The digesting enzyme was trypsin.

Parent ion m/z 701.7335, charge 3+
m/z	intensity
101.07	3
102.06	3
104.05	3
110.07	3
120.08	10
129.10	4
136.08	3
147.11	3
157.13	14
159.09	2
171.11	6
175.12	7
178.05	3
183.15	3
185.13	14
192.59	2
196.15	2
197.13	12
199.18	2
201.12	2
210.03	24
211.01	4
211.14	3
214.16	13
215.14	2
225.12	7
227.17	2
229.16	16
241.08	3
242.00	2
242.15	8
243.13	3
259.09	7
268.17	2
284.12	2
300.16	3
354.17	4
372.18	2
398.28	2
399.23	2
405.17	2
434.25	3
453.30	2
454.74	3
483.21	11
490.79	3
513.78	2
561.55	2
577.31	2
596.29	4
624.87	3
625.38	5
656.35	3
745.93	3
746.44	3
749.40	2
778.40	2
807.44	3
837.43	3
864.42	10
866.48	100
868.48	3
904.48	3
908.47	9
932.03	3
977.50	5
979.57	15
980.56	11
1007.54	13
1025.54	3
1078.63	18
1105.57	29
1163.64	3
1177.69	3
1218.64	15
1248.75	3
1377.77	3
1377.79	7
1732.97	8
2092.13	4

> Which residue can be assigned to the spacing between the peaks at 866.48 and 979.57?
Difference 113.09, in line with leucine or isoleucine (L/I) (residue mass 113.08).

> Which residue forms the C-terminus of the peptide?
Arginine, symbol R.

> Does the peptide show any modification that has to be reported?
Negative.

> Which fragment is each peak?
- 175.12: y1
- 656.35: y5
- 866.48: y7
- 979.57: y8
- 1078.63: y9
- 1177.69: y10
- 1248.75: y11
- 624.87: y11++
- 1377.79: y12
- 745.93: y13++
- 1732.97: y15
- 242.15: b2
- 1025.54: b9
- 225.12: b2-NH3
- 354.17: b3-NH3
- 483.21: b4-NH3
- 596.29: b5-NH3
- 837.43: b7-H2O
- 908.47: b8-H2O
- 1007.54: b9-H2O
- 101.07: a1
- 214.16: a2
- 171.11: int. AV
- 183.15: int. LP-CO
- 197.13: int. IT-H2O
- 199.18: int. LI-CO
- 211.14: int. LP
- 215.14: int. IT
- 227.17: int. LI
- 241.08: int. EE-H2O
- 243.13: int. IE
- 259.09: int. EE
- 300.16: int. EAV
- 372.18: int. IEE
- 102.06: imm(E)
- 110.07: imm(H)

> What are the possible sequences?
QIEELIEAVVLPITHKDR
Estimated confidence: 0.99

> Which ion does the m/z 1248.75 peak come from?
The m/z 1248.75 peak is y11, meaning the last 11 residues (AVVLPITHKDR), charge 1+.